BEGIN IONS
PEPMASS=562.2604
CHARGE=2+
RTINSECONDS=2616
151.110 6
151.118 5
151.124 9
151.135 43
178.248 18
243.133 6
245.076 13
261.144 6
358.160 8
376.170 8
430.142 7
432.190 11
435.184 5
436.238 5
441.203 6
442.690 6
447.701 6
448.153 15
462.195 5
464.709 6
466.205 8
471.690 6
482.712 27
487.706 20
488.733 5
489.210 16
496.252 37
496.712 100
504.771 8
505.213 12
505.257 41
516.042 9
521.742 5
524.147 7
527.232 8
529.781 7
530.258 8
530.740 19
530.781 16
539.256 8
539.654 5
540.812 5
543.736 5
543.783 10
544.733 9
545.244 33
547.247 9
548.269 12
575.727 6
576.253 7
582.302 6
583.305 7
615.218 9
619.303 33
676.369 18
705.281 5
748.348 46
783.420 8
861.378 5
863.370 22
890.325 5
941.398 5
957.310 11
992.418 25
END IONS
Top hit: M[Oxidation]RMLAEDEL (60%); else MRM[Oxidation]LAEDEL (40%)
The fragments leave the site open.
Measured neutral mass: 1122.506 Da
Peak labels (best match): y2-H2O at 243.133; y2 at 261.144; y3-H2O at 358.160; y3 at 376.170; b7²⁺ at 432.190; b3 at 435.184; b8-H2O²⁺ at 487.706; b8²⁺ at 496.712; y4 at 505.213; b4-H2O at 530.258; b4 at 548.269; y5 at 576.253; b5 at 619.303; b6 at 748.348; b7 at 863.370; b8 at 992.418

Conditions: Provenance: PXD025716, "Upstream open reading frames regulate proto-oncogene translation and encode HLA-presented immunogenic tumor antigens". In terms of species, the sample is from Homo sapiens. Recorded for this sample: material: CD34-enriched hematopoietic progenitor cells from mobilized blood; clinical group: benign (no hematological malignancy); extract: HLA class I peptides (W6/32 immunoaffinity); method: nano-LC-MS/MS, Orbitrap Fusion Lumos, CID, positive. Was there a digestion step? No, the peptides were measured without protease treatment. The spectra were recorded with CID fragmentation.